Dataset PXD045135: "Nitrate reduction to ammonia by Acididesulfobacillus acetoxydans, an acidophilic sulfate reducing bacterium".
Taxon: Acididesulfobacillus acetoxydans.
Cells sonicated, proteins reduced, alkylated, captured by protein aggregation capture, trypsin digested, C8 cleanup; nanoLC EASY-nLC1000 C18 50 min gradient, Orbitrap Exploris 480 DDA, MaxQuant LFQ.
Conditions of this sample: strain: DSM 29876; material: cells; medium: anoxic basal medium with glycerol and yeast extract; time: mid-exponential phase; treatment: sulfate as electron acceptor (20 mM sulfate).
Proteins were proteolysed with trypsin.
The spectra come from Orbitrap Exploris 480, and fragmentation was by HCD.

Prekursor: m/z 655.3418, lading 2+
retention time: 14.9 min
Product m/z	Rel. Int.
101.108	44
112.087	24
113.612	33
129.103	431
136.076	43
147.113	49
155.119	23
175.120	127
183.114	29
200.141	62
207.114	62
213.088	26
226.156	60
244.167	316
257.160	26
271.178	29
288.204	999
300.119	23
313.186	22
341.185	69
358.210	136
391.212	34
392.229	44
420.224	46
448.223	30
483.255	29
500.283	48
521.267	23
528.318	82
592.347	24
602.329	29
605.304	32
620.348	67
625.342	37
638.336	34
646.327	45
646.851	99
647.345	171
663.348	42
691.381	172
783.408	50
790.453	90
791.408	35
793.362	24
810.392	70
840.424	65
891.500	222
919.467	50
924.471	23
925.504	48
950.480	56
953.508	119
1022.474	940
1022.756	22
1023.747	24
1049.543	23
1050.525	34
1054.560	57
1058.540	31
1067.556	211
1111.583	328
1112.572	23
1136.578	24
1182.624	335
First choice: SFRQQYPDLR
ID confidence: 99%
Modifications: none; Elemental formula: C58H88N18O17; Calculated monoisotopic mass: 1308.6575 Da; Precursor error: +8.8 ppm; Matched intensity: 40%; Protein's organism: Acididesulfobacillus acetoxydans
Fragment annotation: y1 175.120, y2 288.204, y4 500.283, y5 663.348, y6 791.408, y7 919.467, b3 391.212, b6 810.392, b8 1022.474, y2-17 271.178, y4-17 483.255, y8-17 1058.540, b6-17 793.362, a2 207.114, prec-18^2 646.327, Imm-R-17 112.087, Imm-Y 136.076
Probably mixed in: KAGYTVYGINPK (2+, m/z 655.87): y1 147.113, b2 200.141, y2 244.167, b3 257.160, y3 358.210, b4 420.224, y5 528.318, y6 691.381, b7 783.408, y7 790.453, b8 840.424, y8 891.500, b9 953.508, y9 1054.560, b10 1067.556, y10 1111.583, y11 1182.624